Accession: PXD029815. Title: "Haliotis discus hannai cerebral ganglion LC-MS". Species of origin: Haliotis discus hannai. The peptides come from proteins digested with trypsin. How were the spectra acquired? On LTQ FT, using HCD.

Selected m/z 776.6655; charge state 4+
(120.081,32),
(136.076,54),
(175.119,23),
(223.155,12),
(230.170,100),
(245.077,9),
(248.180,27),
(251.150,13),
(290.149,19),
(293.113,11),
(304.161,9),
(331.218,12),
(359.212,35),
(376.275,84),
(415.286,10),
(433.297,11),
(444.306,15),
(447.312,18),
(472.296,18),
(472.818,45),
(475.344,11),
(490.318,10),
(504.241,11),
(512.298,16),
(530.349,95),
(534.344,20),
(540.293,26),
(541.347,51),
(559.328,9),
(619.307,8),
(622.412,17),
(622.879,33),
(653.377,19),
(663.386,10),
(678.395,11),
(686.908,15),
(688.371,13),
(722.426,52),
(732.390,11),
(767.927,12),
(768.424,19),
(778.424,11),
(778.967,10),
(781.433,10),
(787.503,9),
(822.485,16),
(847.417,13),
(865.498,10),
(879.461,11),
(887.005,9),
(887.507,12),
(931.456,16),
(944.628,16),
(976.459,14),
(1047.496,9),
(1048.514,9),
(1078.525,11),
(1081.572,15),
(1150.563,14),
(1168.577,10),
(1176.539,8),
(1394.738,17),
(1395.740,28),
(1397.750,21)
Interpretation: AAFLHIQNDGTYESIAQYHGK[TMT6plex]PGK[TMT6plex]
Chance of being right: 99%
Mods: a TMT 6/10/11-plex tag on K21 and a TMT 6/10/11-plex tag on K24
Mass error: +1.2 ppm
Matched intensity: 62%
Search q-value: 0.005
Protein match: Hemocyanin type 1 (A0A7R6RYX0)
Protein positions: 1292-1315
Precursor neutral mass: 3102.633 Da
Order not shown by the fragments: A1-F3, L4-H5, N8-T11
Assignments:
| m/z | ion |
|---|---|
| 120.081 | immonium F |
| 136.076 | immonium Y |
| 223.155 | int(LH-CO) |
| 230.170 | cleaved tag |
| 251.150 | int(LH) |
| 290.149 | b3 |
| 293.113 | int(YE) |
| 376.275 | y1 |
| 415.286 | y2-H2O |
| 433.297 | y2 |
| 444.306 | y4++ |
| 472.818 | y5++ |
| 512.298 | a5 |
| 530.349 | y3 |
| 540.293 | b5 |
| 541.347 | y6++ |
| 622.879 | y7++ |
| 653.377 | b6 |
| 678.395 | y8-NH3++ |
| 686.908 | y8++ |
| 722.426 | y9++ |
| 778.967 | y10++ |
| 781.433 | b7 |
| 822.485 | y11++ |
| 887.005 | y12++ |
| 887.507 | y12++ 13C |
| 944.628 | y5 |
| 1150.563 | b11-H2O |
| 1168.577 | b11 |